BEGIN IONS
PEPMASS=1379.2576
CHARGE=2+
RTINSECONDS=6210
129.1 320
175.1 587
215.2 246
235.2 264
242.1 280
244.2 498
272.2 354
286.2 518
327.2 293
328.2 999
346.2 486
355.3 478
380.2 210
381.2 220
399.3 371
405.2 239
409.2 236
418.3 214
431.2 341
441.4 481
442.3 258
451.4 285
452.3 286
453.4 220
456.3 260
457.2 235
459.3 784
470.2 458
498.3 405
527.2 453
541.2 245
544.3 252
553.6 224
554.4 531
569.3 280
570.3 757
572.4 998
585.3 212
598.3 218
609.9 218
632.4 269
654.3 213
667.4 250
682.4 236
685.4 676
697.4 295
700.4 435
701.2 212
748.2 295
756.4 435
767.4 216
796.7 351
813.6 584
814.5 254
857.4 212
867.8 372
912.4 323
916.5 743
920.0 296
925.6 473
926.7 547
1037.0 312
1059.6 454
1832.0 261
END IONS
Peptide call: LTMLLLQLPHIGQVQC[Carbamidomethyl]GVWPAQVR, probability 0.99
Formula: C125H205N35O31S2
Precursor mass error: +0.9 ppm
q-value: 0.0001
Stretches of unproven order: L1-T2, P9-C16, G17-V18, P20-V23
Identified fragments:
175.1,y1
570.3,y5
756.4,y6
912.4,y8
1832.0,y16
916.5,y16(2+)
1037.0,y18(2+)
215.2,b2
346.2,b3
459.3,b4
572.4,b5
685.4,b6
813.6,b7
926.7,b8
456.3,y4-NH3
328.2,b3-H2O
441.4,b4-H2O
554.4,b5-H2O
667.4,b6-H2O
544.3,a5
814.5,b7 isotope

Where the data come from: Taxon: Salmonella phage SPN3US. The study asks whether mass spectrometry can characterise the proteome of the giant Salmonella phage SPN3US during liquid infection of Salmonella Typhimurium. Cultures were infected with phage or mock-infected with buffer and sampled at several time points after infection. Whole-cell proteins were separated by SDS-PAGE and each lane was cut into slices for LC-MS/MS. Conditions of this sample: material: cells; medium: M9CA medium with glucose. Protein cleavage by trypsin. Mass spectrometer: Orbitrap Fusion Lumos. MS2 resolution: low (0.5 m/z tolerance).